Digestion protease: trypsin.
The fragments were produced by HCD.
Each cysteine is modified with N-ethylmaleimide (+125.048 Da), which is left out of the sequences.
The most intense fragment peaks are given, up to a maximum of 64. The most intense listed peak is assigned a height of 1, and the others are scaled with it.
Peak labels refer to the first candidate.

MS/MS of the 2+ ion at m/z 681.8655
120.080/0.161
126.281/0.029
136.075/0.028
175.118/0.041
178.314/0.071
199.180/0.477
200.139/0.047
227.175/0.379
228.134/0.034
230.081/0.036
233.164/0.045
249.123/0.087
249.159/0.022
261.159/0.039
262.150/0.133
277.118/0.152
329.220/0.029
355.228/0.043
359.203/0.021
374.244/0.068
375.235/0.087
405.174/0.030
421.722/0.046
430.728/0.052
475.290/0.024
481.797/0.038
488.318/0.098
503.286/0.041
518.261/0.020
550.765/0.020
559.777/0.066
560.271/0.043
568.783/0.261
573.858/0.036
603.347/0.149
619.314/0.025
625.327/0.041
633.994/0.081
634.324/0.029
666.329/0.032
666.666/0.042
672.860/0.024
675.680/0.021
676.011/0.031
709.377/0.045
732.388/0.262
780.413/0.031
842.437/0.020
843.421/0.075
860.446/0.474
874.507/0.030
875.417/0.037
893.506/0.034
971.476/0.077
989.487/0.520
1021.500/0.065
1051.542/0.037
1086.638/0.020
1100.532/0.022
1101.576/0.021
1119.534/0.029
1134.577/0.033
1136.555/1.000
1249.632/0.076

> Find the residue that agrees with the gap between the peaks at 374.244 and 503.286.
Gap of 129.042 observed, consistent with residue mass 129.043 for glutamate (E).

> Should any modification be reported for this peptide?
Negative.

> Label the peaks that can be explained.
- 175.118: y1+
- 262.150: y2+
- 375.235: y3+
- 488.318: y4+
- 603.347: y5+
- 732.388: y6+
- 860.446: y7+
- 430.728: y7++
- 989.487: y8+
- 1136.555: y9+
- 568.783: y9++
- 1249.632: y10+
- 625.327: y10++
- 227.175: b2+
- 374.244: b3+
- 503.286: b4+
- 875.417: b7+
- 1101.576: b9+
- 842.437: y7-H2O+
- 843.421: y7-NH3+
- 421.722: y7-H2O++
- 1119.534: y9-NH3+
- 559.777: y9-H2O++
- 560.271: y9-NH3++
- 971.476: b8-NH3+
- 199.180: a2+
- 475.290: a4+
- 672.860: precursor-H2O++
- 233.164: int(LF-CO)
- 249.123: int(FE-CO)
- 261.159: int(LF)
- 277.118: int(FE)
- 405.174: int(FEQ)
- 518.261: int(LFEQ)
- 120.080: imm(F)

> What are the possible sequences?
LLFEQEDLLSR - 99%

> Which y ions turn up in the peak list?
y1, y2, y3, y4, y5, y6, y7, y8, y9 and y10.

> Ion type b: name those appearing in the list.
b2, b3, b4, b7 and b9.

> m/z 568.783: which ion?
At m/z 568.783: y9++, corresponding to the last 9 residues (FEQEDLLSR), charge 2+.